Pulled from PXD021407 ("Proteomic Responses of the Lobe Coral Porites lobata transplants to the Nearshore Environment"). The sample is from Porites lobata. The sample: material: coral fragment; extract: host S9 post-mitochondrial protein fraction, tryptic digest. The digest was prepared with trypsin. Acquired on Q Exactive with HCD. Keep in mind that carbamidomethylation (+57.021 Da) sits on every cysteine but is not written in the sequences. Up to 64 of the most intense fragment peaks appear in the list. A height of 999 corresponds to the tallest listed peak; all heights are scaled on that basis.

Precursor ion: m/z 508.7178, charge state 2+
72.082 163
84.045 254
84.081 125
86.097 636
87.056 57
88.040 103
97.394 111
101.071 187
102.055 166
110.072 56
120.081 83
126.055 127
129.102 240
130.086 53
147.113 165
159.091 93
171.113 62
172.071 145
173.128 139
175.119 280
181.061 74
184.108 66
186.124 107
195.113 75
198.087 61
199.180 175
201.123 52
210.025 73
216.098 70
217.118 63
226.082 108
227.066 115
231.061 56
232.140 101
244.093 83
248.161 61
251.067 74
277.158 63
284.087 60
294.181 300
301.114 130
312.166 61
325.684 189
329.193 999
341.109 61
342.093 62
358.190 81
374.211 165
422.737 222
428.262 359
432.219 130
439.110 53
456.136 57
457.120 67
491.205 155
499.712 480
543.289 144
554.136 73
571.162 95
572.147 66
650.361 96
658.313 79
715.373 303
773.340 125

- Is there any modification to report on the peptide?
  No reportable modification.

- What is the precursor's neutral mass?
  Applying (m/z − 1.00728) × 2 yields 1015.421 Da.

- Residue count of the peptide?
  The peptide is 9 residues long.

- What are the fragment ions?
  y1 = 175.119, y2 = 232.140, y3 = 329.193, y4 = 428.262, y5 = 543.289, y6 = 658.313, y7 = 773.340, b2 = 244.093, y3-17 = 312.166, b2-18 = 226.082, b2-17 = 227.066, b3-18 = 341.109, b3-17 = 342.093, b4-18 = 456.136, b4-17 = 457.120, b5-18 = 571.162, b5-17 = 572.147, a1 = 101.071, a2 = 216.098, precursor-18^2 = 499.712, int DD = 231.061, imm V = 72.082, imm Q-17 = 84.045, imm D = 88.040

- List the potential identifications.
  QDDDDVPGR (confident, 99%)

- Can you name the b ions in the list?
  b2.

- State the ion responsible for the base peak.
  What appears at m/z 329.193 is y3, namely the last 3 residues (PGR), charge 1+.